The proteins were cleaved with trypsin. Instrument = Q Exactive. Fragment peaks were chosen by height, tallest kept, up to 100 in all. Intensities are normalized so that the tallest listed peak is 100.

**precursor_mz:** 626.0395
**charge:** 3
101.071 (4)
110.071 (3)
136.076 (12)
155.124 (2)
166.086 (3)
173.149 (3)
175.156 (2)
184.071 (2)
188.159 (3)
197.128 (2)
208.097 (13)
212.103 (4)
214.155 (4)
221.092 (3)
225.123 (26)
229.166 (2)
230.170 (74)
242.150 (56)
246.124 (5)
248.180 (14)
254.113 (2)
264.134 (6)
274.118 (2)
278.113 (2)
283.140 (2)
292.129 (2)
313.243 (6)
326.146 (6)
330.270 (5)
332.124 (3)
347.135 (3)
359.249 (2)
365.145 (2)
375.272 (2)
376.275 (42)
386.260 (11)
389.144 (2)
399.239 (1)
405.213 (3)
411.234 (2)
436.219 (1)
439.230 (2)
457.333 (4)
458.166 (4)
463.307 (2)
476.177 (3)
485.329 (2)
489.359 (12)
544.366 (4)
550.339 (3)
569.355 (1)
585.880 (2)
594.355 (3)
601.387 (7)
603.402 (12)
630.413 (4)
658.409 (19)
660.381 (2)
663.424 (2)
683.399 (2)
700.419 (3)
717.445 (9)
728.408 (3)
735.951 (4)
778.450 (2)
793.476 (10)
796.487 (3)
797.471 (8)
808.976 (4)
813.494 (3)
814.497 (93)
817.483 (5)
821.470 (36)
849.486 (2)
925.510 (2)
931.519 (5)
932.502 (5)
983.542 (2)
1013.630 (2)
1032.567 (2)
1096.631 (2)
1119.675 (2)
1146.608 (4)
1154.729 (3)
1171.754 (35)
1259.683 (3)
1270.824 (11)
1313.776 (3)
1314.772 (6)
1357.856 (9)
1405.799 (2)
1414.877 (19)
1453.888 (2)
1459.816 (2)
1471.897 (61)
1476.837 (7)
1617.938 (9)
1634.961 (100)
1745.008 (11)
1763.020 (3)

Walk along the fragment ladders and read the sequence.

Precursor (3+) at m/z 626.0395: neutral mass 1875.097 Da.

y series, C-terminal end first, starting from the mass of water plus a proton (19.018):
y1 376.275: +357.257 = K(+229.16)
y2 489.359: +113.084 = L/I
y3 603.402: +114.043 = N
y4 717.445: +114.043 = N
y5 814.497: +97.052 = P
y6 1171.754: +357.257 = K(+229.16)
y7 1270.824: +99.070 = V
y8 1357.856: +87.032 = S
y9 1414.877: +57.021 = G
y10 1471.897: +57.020 = G
y11 1634.961: +163.064 = Y
y12 1763.020: +128.059 = Q
Whole peptide (MH+) minus the last y ion: 113.08 = L/I

b series, read from the N-terminus, starting from a proton (1.007):
b2 242.150: +241.143 = a gap, perhaps L/I + Q
b3 405.213: +163.063 = Y

So the match is IQYGGSVK(+229.16)PNNIK(+229.16), and its mass works out to 1875.098 Da. Telling L from I takes more than these masses.

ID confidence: secure
Peak assignments:
y11: 1634.96
y5: 814.50
whole tag: 230.17
y10: 1471.90
b2: 242.15
y1: 376.28
y6: 1171.75
b2-NH3: 225.12
y9: 1414.88
y3: 603.40
Imm-Y: 136.08
y2: 489.36
y12-H2O: 1745.01
y7: 1270.82
y4: 717.45
y8: 1357.86
y11-NH3: 1617.94
y5-NH3: 797.47
int GSVK(+229.16): 601.39
int QY-CO: 264.13
int PNN: 326.15
a2: 214.16
int PN: 212.10
y11-H2O²⁺: 808.98
int VK(+229.16): 457.33
int SVK(+229.16): 544.37
Imm-Q: 101.07
y4-NH3: 700.42
y12: 1763.02
y6-NH3: 1154.73
b3: 405.21
int YG: 221.09
y10-H2O: 1453.89
int QY: 292.13
int K(+229.16)PNN: 683.40
y1-NH3: 359.25
int YGGS: 365.15
int PNNI: 439.23
int YGG: 278.11
y5-NH3²⁺: 399.24